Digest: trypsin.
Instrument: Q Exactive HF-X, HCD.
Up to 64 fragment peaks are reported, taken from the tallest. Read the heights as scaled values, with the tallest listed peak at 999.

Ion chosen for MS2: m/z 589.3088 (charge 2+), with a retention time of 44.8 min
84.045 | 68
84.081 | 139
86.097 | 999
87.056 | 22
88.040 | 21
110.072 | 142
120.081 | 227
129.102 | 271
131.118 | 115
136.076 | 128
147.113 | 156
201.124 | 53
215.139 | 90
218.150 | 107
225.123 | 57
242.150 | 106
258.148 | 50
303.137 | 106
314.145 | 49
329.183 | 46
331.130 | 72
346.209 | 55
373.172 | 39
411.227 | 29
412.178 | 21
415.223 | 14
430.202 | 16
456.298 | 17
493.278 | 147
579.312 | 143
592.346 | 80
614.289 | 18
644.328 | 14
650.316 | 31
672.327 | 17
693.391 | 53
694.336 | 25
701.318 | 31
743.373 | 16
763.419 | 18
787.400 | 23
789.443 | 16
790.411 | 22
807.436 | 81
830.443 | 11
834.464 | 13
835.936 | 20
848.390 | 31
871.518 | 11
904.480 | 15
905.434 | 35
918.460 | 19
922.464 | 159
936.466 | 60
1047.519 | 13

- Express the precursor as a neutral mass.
  Computed: 1176.603 Da. Method: (m/z − 1.00728) × 2.

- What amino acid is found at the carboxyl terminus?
  Lysine [K].

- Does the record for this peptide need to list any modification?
  No, none.

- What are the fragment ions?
  147.113,y1 +K
411.227,y3 +TY
579.312,y5 +PA
694.336,y6 +D
807.436,y7 +L
936.466,y8 +E
242.150,b2 +LQ
129.102,y1-H2O
790.411,y7-NH3
918.460,y8-H2O
1047.519,y9-NH3
225.123,b2-NH3
84.045,imm(E-H2O)
84.081,imm(K-NH3)
86.097,imm(L/I)
88.040,imm(D)
136.076,imm(Y)

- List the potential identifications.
  LQELDPATYK
Confidence: confident

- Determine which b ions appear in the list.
  b2.

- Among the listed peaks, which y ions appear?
  y1, y3, y5, y6, y7 and y8.

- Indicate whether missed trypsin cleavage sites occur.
  It has none.